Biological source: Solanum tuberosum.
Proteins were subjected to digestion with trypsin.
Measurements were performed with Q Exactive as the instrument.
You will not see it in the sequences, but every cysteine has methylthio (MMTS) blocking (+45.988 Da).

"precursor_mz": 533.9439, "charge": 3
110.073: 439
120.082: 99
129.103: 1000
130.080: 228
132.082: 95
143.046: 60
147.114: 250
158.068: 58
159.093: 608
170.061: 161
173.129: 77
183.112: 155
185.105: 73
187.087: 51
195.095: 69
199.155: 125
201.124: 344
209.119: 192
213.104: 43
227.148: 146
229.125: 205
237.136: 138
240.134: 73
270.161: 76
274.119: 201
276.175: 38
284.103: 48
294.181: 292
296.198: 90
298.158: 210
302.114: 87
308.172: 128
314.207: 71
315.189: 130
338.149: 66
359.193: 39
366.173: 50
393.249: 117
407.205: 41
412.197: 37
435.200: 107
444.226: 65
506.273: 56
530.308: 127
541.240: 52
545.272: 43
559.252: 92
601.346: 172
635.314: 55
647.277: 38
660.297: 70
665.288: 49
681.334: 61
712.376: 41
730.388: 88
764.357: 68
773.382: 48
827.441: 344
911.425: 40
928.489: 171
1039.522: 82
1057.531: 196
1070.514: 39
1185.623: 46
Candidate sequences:
1. IDWKETPEAHVFK (confident)
Chemical formula: C75H110N18O21 | Share of listed intensity explained: 64% | Bond coverage: 10 of 12
Interpreted peaks: 110.07 (H immonium), 120.08 (F immonium), 129.10 (y1-H2O+), 147.11 (y1+), 159.09 (W immonium), 201.12 (a2+), 237.14 (HV internal), 274.12 (DW-CO internal), 294.18 (y2+), 302.11 (DW internal), 308.17 (AHV internal), 359.19 (KET internal), 393.25 (y3+), 435.20 (PEAH internal), 444.23 (WKE internal), 530.31 (y4+), 545.27 (WKET internal), 559.25 (DWKE internal), 601.35 (y5+), 681.33 (PEAHVF internal), 712.38 (y6-H2O+), 730.39 (y6+), 773.38 (b6+), 827.44 (y7+), 928.49 (y8+), 1039.52 (y9-H2O+), 1057.53 (y9+), 1070.51 (b9+), 1185.62 (y10+)